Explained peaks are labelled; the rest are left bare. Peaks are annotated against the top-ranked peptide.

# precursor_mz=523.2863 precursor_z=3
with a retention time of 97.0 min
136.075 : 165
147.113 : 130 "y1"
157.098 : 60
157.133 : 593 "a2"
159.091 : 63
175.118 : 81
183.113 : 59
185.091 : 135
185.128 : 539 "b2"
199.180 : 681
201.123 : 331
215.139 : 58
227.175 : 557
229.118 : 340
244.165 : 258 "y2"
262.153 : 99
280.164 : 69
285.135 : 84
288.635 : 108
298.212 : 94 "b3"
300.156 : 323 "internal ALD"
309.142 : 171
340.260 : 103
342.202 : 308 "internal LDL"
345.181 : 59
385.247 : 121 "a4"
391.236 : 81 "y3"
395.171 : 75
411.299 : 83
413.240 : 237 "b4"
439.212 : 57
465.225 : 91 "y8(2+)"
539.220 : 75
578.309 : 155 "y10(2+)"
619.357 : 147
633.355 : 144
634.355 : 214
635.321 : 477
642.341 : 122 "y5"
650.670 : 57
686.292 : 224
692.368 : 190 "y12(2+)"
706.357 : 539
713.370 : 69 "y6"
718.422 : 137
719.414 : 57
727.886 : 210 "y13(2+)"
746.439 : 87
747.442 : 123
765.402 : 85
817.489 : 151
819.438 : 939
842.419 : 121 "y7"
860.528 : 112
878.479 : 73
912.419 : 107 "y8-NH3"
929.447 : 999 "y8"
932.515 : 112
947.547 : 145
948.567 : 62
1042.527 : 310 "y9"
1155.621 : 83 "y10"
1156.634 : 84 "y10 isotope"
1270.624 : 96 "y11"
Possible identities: {"IALDLISEANHFPK": "very high, 99%"}
Modifications: none
Chemical formula: C72H114N18O21
Calculated monoisotopic mass: 1566.8406 Da
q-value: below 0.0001
Source protein: Protein arginine N-methyltransferase 9 (PRMT9, Q6P2P2)
Residues: 617-630

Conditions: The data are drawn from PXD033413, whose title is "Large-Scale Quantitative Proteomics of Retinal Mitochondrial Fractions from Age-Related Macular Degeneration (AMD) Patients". This one is from Homo sapiens. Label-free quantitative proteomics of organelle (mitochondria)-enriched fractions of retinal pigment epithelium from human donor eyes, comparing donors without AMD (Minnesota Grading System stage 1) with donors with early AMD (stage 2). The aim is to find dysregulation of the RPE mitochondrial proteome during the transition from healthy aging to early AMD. Experimental condition: material: retinal pigment epithelium, organelle-enriched fraction; clinical group: early AMD (Minnesota Grading System stage 2). Enzymatic digestion was performed using trypsin. The data come from Orbitrap Fusion Lumos.